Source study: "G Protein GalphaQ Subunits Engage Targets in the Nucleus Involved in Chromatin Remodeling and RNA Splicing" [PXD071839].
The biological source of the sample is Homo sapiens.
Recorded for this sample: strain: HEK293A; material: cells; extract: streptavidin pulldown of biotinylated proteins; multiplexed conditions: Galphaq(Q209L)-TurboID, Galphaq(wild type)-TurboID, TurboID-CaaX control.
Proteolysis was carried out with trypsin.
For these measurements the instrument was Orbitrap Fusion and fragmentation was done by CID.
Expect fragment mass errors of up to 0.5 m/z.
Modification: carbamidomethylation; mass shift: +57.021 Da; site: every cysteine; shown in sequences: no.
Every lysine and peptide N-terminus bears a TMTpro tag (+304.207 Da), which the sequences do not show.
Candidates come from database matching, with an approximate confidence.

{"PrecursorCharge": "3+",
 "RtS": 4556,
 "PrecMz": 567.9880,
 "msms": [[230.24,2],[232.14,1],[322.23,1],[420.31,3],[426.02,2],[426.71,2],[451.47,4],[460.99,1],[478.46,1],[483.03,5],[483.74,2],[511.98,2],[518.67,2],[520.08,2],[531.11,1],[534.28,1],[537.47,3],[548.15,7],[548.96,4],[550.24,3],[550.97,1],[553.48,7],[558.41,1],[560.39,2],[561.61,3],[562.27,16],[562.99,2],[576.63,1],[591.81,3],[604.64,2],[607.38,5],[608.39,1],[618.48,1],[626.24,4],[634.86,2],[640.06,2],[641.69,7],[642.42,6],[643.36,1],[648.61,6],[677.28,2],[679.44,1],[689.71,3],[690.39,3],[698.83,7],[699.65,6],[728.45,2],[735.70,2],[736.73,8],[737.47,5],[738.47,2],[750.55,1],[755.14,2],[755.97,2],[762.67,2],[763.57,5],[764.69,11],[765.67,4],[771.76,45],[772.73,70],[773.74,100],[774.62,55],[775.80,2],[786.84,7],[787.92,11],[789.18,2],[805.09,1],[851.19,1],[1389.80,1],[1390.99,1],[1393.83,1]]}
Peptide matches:
1) DKNESLTMR, 90%
PTMs: only the fixed ones | Chemical formula: C59[13C]14H126N16[15N]4O23S | Calculated monoisotopic mass: 1700.9377 Da | Explained intensity: 11% | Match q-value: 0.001 | Protein match: Nuclear mitotic apparatus protein 1 (NUMA1, Q14980) | Taxon: Homo sapiens | Residues the ladder does not order: K2-E4
Labelled peaks: 607.38 = y5 | 420.31 = b1 | 591.81 = b5++ | 648.61 = b6++ | 698.83 = b7++ | 764.69 = b8++ | 562.27 = prec-H2O+++ | 608.39 = y5 M+1